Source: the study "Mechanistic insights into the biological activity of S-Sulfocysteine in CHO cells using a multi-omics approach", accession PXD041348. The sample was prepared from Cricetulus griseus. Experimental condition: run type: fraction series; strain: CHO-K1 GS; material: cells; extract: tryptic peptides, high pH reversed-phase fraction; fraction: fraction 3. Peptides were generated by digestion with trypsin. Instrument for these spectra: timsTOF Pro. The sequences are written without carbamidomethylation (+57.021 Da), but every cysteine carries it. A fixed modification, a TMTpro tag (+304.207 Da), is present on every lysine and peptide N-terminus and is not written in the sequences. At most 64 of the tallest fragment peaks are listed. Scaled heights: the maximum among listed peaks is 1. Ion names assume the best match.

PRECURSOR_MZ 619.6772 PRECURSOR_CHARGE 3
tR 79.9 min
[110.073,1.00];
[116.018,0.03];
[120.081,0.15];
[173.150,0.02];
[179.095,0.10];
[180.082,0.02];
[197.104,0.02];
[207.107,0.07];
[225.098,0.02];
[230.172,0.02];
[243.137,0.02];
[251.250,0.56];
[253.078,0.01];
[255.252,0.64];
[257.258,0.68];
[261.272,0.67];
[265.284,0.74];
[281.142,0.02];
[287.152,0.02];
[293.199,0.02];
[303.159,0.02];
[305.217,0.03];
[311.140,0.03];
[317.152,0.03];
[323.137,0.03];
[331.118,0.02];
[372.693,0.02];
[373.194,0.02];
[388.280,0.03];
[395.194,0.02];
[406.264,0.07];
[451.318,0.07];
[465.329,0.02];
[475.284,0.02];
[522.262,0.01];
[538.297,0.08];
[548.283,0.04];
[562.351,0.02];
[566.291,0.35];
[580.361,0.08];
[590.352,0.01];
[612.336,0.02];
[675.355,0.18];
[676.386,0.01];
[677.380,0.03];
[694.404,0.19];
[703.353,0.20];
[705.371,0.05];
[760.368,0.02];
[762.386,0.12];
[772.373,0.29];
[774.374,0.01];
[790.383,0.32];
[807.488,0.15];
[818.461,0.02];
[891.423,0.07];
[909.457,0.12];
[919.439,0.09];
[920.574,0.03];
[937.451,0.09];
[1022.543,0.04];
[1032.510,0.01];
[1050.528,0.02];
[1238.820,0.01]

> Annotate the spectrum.
110.073  immonium H
120.081  immonium F
197.104  int. HS-CO
225.098  int. HS
406.264  b1
451.318  y1
538.297  a2
548.283  b2-H2O
562.351  y2-H2O
566.291  b2
580.361  y2
675.355  a3
677.380  y3-NH3
694.404  y3
703.353  b3
762.386  a4
772.373  b4-H2O
790.383  b4
807.488  y4
909.457  a5
919.439  b5-H2O
920.574  y5
937.451  b5
1022.543  a6
1050.528  b6

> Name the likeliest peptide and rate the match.
1. TCHSFIINEK [99%]